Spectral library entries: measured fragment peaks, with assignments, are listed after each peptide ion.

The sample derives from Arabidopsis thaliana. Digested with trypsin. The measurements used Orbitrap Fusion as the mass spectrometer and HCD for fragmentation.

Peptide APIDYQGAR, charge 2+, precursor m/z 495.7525
78.811(2)
78.817(2)
84.044(2) imm Q-NH3
86.096(19) imm L/I
87.210(1)
91.376(2)
91.382(2)
94.671(1)
101.071(1) imm Q
102.055(2)
115.463(1)
131.883(1)
133.390(1)
136.075(3) imm Y
141.065(2)
141.090(1)
141.101(31) a2
158.092(2) y1-NH3
159.076(2)
167.646(1)
169.082(2)
169.096(27) b2
175.118(7) y1
181.634(4)
183.148(35) int(PI-CO)
187.071(2)
198.549(1)
199.070(1)
201.123(2)
204.134(2)
211.143(8) int(PI)
251.104(2)
251.765(1)
260.992(1)
264.171(1) b3-H2O
303.176(8) y3
317.217(2)
326.170(11) int(PID)
397.206(4) b4
414.208(2) y4-NH3
431.235(12) y4
451.229(2) y8-H2O^2
460.234(47) y8^2
489.234(2) int(PIDY)
532.279(2)
577.270(2) y5-NH3
594.298(43) y5
691.309(2) y6-H2O
692.301(3) y6-NH3
709.324(100) y6
719.314(2)
804.414(1)
822.408(57) y7
822.591(2)
832.391(2)
919.461(7) y8
Estimated probability: 0.99

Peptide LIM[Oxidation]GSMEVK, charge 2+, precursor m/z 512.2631
86.096(100) imm L/I
96.420(10)
103.086(11)
106.184(13)
129.102(12) y1-H2O
147.112(17) y1
147.685(11)
157.132(11)
179.920(11)
181.620(24)
181.638(19)
191.449(9)
199.181(98) a2
227.175(29) b2
245.660(11)
246.183(16) y2
311.252(11)
374.211(10) b3
408.851(11)
455.720(21) y8^2
593.295(14) y5
609.414(13)
642.292(11)
650.317(51) y6
733.356(53) y7-CH4SO
797.355(84) y7
Estimated probability: 0.99

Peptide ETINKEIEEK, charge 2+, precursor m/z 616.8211
86.096(22) imm L/I
102.055(9) a1
129.102(27) y1-H2O
130.086(16) y1-NH3
140.070(8)
147.113(29) y1
158.081(5)
173.092(5)
185.092(13)
187.144(8)
195.076(4)
203.103(12) a2
213.087(25) b2-H2O
226.118(10)
228.134(8) int(IN)
231.097(20) b2
240.134(11)
243.144(10) int(NK)
258.145(33) y2-H2O
276.155(37) y2
308.160(5)
326.171(13) b3-H2O
354.174(4)
372.183(7)
387.188(19) y3-H2O
395.195(4)
405.198(13) y3
430.660(6)
445.235(19) y7^2
485.272(7) int(INKE)
493.262(4) y8-NH3^2
500.273(5) y4-H2O
501.776(27) y8^2
518.282(22) y4
543.297(4) y9-H2O^2
551.282(4)
552.301(29) y9^2
568.305(4) b5-H2O
573.226(9)
586.318(5) b5
590.298(4)
598.811(16)
599.303(15)
607.817(100) p-H2O^2
608.311(19) p-NH3^2
614.314(8)
629.315(10) y5-H2O
647.324(29) y5
679.339(8)
680.326(6)
697.350(16) b6-H2O
715.361(10) b6
727.395(4)
743.355(7)
775.418(29) y6
810.436(10) b7-H2O
828.446(9) b7
871.454(4) y7-H2O
872.435(10) y7-NH3
889.461(58) y7
939.478(8) b8-H2O
957.487(11) b8
1002.546(25) y8
1086.530(5) b9
Estimated probability: 0.99

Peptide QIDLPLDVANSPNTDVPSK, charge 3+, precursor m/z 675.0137
110.071(19)
129.138(22)
181.621(28)
184.107(16)
197.129(21)
197.165(22)
198.087(17)
212.103(58)
214.154(30) a2
234.145(20) y2
242.223(17)
247.111(49)
255.109(12)
311.207(13)
326.171(55) int(DLP)
331.197(100) y3
339.166(21) b3-H2O
340.151(17) b3-NH3
355.307(15)
357.174(28) b3
370.137(19)
383.302(20)
398.216(18)
402.756(19)
416.755(41)
417.255(58)
425.242(21) int(PLDV)
428.177(34) int(PNTD)
429.223(28) y8^2
430.265(25) y4
452.254(25) b4-H2O
466.339(35)
470.262(31) b4
475.206(14)
476.794(35)
484.350(28)
490.791(27)
496.276(13) int(PLDVA)
527.245(25) int(PNTDV)
539.288(17)
548.303(20)
567.800(13)
577.379(23)
593.414(50)
602.316(14)
603.399(28)
621.409(97)
624.828(36)
628.236(13)
647.348(12)
653.355(20)
661.348(16)
666.344(31)
666.846(34)
728.301(19)
729.296(26)
760.394(13) y7
777.415(24) b7-H2O
795.428(46) b7
833.501(18)
857.436(68) y8
876.479(13) b8-H2O
944.472(24) y9
1058.506(32) y10
Estimated probability: 0.99

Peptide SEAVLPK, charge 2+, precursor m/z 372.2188
70.029(2)
70.065(17) imm P
72.081(12) imm V
84.044(6) imm E-H2O
84.081(23) imm K-NH3
86.096(38) imm L/I
87.055(4)
91.054(2)
98.060(2)
101.071(6)
101.107(3) imm K
102.055(8) imm E
105.065(2)
110.071(9)
112.086(2)
115.086(2)
116.071(4)
119.049(2)
120.081(4)
126.055(24)
129.102(21) y1-H2O
130.086(6) y1-NH3
136.076(57)
143.117(8) int(AV-CO)
144.065(5)
147.113(18) y1
153.066(3)
154.050(18)
155.081(3)
158.092(4)
171.076(21)
171.113(10) int(AV)
175.119(20)
181.630(5)
183.149(3) int(LP-CO)
186.124(2)
189.067(2)
189.087(59) a2
201.088(3) int(EA)
211.144(2) int(LP)
217.082(31) b2
221.104(3)
226.118(3)
226.155(17) y2-H2O
227.139(2) y2-NH3
244.165(100) y2
249.098(4)
249.159(13)
265.118(4)
267.109(2)
269.124(2)
284.197(3) int(AVL)
287.135(2)
288.118(9) b3
300.156(4) int(EAV)
304.162(3)
357.249(16) y3
432.189(2)
456.316(3) y4
467.224(22)
527.353(12) y5
557.305(2)
580.307(7)
656.375(3)
Estimated probability: 0.95

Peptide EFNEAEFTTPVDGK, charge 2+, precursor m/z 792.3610
102.055(5) a1
120.081(11) imm F
129.102(5) y1-H2O
147.112(6) y1
169.133(7)
181.633(17)
186.123(10) y2-H2O
204.134(22) y2
205.064(5)
205.663(4)
214.119(6)
216.097(6) int(NE-CO)
226.082(9) int(NE-H2O)
231.112(17)
244.093(23) int(NE)
249.123(31) a2
259.107(14) b2-H2O
262.119(4) int(FN)
277.118(9) b2
287.055(6)
297.120(4) int(NEA-H2O)
312.155(11) int(PVD)
315.131(14) int(NEA)
315.203(20)
318.150(8)
319.160(24) y3
328.129(6)
373.151(32) b3-H2O
374.133(8) b3-NH3
383.114(10)
391.160(9) b3
411.175(4)
413.198(6)
444.174(4) int(NEAE)
485.169(6)
490.204(4)
497.272(14) y5-H2O
502.194(14) b4-H2O
515.283(100) y5
520.203(7) b4
555.225(6)
556.211(7)
573.231(9) b5-H2O
574.224(5) b5-NH3
591.243(8) b5
616.331(26) y6
658.439(4)
717.379(29) y7
830.398(6)
864.449(39) y8
885.372(4)
939.930(7)
947.347(7)
953.574(9)
954.591(7)
957.413(4)
959.445(5)
965.472(5)
975.464(6) y9-H2O
993.490(38) y9
1064.528(34) y10
1142.646(6)
1193.562(9) y11
1307.608(11) y12
Estimated probability: 0.99